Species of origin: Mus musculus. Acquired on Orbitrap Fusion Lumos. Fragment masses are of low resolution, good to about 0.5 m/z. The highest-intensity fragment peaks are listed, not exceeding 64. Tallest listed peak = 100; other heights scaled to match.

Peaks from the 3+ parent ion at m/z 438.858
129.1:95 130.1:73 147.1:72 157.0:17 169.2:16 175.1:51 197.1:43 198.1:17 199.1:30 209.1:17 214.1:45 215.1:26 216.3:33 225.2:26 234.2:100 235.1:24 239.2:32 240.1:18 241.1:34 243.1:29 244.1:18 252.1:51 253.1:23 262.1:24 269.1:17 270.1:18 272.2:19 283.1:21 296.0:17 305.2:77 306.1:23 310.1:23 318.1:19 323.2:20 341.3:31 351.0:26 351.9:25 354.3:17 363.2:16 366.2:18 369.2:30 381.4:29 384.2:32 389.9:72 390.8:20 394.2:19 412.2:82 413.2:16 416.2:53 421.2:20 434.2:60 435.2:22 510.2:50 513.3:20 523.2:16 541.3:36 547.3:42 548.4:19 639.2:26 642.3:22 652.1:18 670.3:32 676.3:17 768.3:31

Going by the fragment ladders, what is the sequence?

Converting the precursor at m/z 438.858 (3+) to neutral mass gives 1313.552 Da.

The y-ion series, read from the C-terminus, with a start of 19.018 (water plus a proton):
y1 147.1: +128.1 = K/Q
y2 234.2: +87.1 = S
y3 305.2: +71.0 = A
y4 434.2: +129.0 = E
y5 547.3: +113.1 = L/I
y6 676.3: +129.0 = E
Taking the last y ion from MH+ leaves 638.3 = a gap, left open

Stepping through the b ions from the N-terminus, beginning from a proton (1.007):
b2 214.1: +213.1 = a gap consistent with G + R, or N + V
b(n) 510.2: +296.1 = a gap, left open
b(n) 639.2: +129.0 = E
b(n) 768.3: +129.1 = E

Partial sequence: <213.1><296.1>EELEAS(K/Q). Any L could be I.

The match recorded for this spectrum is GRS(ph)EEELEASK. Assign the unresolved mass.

Gap 213.1 -> GR (213.123)
Gap 296.1 -> S(ph)E (296.041)
Peptide mass: 1313.550 Da (calculated).

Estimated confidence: very high
Fragment ions:
| m/z | ion |
|---|---|
| 234.2 | y2 |
| 129.1 | y1-H2O |
| 412.2 | b4-H3PO4 |
| 305.2 | y3 |
| 147.1 | y1 |
| 434.2 | y4 |
| 510.2 | b4 |
| 214.1 | b2 |
| 547.3 | y5 |
| 541.3 | b9(2+) |
| 670.3 | b6-H3PO4 |
| 768.3 | b6 |
| 639.2 | b5 |
| 435.2 | y4 13C |
| 283.1 | b3-H3PO4 |
| 548.4 | y5 13C |
| 676.3 | y6 |
| 413.2 | b4-H3PO4 13C |